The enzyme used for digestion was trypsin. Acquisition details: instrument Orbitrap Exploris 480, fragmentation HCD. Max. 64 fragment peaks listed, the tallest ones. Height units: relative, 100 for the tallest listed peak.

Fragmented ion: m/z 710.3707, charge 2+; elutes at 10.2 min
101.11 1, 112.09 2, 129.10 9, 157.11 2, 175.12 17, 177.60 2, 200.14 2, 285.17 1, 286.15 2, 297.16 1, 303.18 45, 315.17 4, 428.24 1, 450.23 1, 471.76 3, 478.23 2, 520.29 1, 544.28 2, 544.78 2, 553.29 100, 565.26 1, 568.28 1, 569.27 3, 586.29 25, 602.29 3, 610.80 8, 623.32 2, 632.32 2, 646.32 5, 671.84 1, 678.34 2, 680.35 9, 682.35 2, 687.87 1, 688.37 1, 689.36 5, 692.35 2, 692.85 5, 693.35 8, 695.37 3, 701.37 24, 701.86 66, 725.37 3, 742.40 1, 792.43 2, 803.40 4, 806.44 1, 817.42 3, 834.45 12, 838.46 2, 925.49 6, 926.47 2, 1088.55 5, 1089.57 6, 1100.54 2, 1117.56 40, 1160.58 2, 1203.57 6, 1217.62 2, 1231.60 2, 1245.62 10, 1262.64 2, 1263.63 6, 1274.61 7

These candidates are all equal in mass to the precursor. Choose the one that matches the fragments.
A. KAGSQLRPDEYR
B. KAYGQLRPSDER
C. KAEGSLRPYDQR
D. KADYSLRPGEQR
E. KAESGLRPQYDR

Answer: D (KADYSLRPGEQR).

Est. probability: 0.99
What each peak is:
101.11	a1
112.09	immonium R-17
157.11	y1-18
175.12	y1
200.14	b2
285.17	y2-18
286.15	y2-17
297.16	b3-18
303.18	y2
315.17	b3
428.24	y7^2
450.23	a4
471.76	y8^2
478.23	b4
520.29	internal YSLR
544.28	y9-18^2
544.78	y9-17^2
553.29	y9^2
565.26	b5
568.28	y5-18
569.27	y5-17
586.29	y5
602.29	y10-17^2
610.80	y10^2
623.32	b11^2
646.32	y11^2
678.34	b6
701.37	precursor-18^2
701.86	precursor-17^2
725.37	y6-17
742.40	y6
817.42	b7-17
834.45	b7
838.46	y7-17
925.49	y8-17
1088.55	y9-17
1089.57	a10
1100.54	b10-17
1117.56	b10
1203.57	y10-17
1217.62	a11
1245.62	b11
1274.61	y11-17